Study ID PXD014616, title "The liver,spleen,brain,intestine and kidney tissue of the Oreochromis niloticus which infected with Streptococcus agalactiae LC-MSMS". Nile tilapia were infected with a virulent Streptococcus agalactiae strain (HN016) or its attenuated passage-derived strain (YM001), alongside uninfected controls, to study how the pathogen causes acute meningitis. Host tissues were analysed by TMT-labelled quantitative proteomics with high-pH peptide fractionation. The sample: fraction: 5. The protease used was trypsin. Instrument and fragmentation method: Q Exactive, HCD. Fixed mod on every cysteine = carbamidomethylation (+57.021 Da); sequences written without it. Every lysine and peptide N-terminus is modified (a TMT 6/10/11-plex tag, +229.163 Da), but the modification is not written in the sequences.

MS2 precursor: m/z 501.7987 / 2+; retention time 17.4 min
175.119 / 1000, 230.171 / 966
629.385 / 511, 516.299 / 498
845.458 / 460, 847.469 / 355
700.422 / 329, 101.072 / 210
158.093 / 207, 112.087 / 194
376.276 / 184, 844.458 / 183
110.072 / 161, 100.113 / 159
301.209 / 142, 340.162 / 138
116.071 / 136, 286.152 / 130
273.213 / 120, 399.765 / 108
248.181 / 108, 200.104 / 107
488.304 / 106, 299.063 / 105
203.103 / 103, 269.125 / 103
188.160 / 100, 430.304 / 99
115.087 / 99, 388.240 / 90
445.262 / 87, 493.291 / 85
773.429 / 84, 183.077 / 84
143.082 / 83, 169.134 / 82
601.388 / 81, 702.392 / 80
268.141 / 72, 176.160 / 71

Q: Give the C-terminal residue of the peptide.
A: The residue is arginine (R).

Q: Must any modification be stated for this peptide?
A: Negative.

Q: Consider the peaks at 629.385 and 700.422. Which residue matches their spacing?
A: The gap is 71.037, which matches alanine (A), residue mass 71.037.

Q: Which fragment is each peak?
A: y1 = 175.119, cleaved tag = 230.171, b5 = 629.385, b4 = 516.299, b6 = 700.422, imm. Q = 101.072, y1-NH3 = 158.093, imm. R-NH3 = 112.087, b1 = 301.209, y2-NH3 = 286.152, a1 = 273.213, internal AQ = 200.104, a4 = 488.304, b2 = 388.240, b3 = 445.262, p-NH3^2 = 493.291, a5 = 601.388, y7 = 702.392

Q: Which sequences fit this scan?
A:
1. ASGALAQR - confident

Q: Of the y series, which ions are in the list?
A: y1 and y7.

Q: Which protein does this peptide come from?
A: EI24 autophagy associated transmembrane protein (EI24, A0A669F5Q3), residues 55 to 62.